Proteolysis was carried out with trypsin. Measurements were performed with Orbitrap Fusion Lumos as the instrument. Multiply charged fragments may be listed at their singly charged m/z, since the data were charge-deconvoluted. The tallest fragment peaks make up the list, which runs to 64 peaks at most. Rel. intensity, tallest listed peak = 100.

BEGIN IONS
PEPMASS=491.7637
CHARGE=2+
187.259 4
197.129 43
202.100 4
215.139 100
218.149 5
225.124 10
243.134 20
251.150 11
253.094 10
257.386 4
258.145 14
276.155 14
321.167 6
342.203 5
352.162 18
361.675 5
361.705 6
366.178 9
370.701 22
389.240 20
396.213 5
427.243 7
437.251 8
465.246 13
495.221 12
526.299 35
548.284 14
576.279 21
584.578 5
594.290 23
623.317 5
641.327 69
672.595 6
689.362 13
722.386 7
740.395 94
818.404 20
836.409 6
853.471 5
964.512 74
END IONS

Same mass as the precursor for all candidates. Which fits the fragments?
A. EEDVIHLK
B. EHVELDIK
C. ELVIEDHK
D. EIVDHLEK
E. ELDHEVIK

The answer is EIVDHLEK, option D.

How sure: 0.99
Annotated peaks:
215.14 → a2
225.12 → b2-H2O
243.13 → b2
251.15 → int. HL
253.09 → int. DH
258.15 → y2-H2O
276.16 → y2
321.17 → y5++
342.20 → b3
352.16 → int. VDH
366.18 → int. DHL
370.70 → y6++
389.24 → y3
427.24 → y7++
465.25 → int. IVDH
495.22 → int. DHLE
526.30 → y4
576.28 → b5-H2O
594.29 → b5
623.32 → y5-H2O
641.33 → y5
689.36 → b6-H2O
722.39 → y6-H2O
740.40 → y6
818.40 → b7-H2O
836.41 → b7
853.47 → y7